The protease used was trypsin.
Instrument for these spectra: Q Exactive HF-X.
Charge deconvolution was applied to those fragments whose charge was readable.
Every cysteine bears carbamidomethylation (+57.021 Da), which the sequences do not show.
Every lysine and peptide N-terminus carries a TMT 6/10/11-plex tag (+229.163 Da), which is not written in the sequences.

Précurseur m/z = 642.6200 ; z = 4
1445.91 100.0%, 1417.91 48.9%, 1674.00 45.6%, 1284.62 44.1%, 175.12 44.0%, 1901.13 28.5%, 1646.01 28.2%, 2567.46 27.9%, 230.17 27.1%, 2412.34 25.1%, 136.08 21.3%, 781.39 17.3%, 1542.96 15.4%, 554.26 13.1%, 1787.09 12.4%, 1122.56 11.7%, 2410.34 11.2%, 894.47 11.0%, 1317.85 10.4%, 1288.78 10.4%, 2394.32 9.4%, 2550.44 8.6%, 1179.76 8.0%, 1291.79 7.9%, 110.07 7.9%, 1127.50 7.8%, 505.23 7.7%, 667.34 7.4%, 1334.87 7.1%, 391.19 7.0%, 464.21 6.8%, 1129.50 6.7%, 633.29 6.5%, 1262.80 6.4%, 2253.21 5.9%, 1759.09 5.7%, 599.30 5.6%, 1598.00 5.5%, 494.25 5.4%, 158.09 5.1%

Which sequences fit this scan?
1. TNKKTGQPMINLYTDR: 0.99

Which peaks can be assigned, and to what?
| m/z | ion |
|---|---|
| 136.08 | imm(Y) |
| 158.09 | y1-NH3 |
| 175.12 | y1 |
| 230.17 | whole tag |
| 391.19 | y3 |
| 554.26 | y4 |
| 667.34 | y5 |
| 781.39 | y6 |
| 894.47 | y7 |
| 1122.56 | y9 |
| 1317.85 | b6 |
| 1417.91 | a7 |
| 1445.91 | b7 |
| 1542.96 | b8 |
| 1646.01 | a9 |
| 1674.00 | b9 |
| 1759.09 | a10 |
| 1787.09 | b10 |
| 1901.13 | b11 |
| 2567.46 | p |

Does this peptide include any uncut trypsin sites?
2: after K3 and K4.

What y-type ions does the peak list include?
y1, y3, y4, y5, y6, y7 and y9.

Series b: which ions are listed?
b6, b7, b8, b9, b10 and b11.